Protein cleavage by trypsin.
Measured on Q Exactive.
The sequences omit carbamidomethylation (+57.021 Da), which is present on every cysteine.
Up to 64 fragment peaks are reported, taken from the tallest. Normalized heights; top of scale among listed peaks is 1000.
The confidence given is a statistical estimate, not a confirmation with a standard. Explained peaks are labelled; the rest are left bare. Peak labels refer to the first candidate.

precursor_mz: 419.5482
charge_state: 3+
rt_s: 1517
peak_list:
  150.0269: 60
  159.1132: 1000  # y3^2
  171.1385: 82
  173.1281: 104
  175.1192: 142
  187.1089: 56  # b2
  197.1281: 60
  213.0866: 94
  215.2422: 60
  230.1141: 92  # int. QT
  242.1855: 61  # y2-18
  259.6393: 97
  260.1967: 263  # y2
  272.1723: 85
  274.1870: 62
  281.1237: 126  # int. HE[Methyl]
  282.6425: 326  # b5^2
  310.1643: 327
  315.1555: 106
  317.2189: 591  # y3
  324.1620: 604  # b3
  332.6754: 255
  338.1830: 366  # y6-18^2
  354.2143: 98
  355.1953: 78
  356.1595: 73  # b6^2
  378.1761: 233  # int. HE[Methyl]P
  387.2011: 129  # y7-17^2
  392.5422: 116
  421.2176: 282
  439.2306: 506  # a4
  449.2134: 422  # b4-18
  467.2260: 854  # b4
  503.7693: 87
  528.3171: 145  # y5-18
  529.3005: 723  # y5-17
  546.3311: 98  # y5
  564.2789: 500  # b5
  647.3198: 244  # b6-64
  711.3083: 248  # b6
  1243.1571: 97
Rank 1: SVHE[Methyl]PM[Oxidation]QTGLK
Reliability: moderate
Lower-ranked matches: -
Measured neutral mass: 1255.623 Da